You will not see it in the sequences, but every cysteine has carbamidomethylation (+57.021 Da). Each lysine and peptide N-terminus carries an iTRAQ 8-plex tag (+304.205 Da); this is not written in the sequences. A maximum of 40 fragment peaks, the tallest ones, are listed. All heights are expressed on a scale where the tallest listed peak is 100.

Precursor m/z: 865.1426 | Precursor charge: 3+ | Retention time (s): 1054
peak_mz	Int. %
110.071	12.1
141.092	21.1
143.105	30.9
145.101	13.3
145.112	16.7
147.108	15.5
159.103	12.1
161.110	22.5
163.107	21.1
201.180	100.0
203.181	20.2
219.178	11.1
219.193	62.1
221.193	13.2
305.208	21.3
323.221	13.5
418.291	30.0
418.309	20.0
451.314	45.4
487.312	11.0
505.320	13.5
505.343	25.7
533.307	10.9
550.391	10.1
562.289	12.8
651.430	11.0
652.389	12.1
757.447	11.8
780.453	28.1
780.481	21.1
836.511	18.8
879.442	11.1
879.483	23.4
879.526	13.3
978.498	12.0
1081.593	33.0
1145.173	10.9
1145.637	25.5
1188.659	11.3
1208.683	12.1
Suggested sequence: LSFQVSDKEN[+0.9840]GGATVK (confidence 95%)
Precursor error: -18.0 ppm
Backbone bonds with an ion: 11 of 15
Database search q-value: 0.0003
Order taken from the database: S6-D7, E9-N10, G11-A13
Annotated peaks:
y1: 451.314
b7: 1081.593
b1: 418.291
b4: 780.453
b10++: 879.483
y6: 836.511
b2: 505.320
b5: 879.526
b3: 652.389
b8++: 757.447
b2-H2O: 487.312
y3: 651.430
y2: 550.391

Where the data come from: Derived from Arachis hypogaea. Conditions of this sample: run type: fraction series; material: shell; extract: high-pH reversed-phase peptide fraction; itraq channels: mixed treatment conditions. Proteins were subjected to digestion with trypsin. The experiment used TripleTOF 5600 as its mass spectrometer.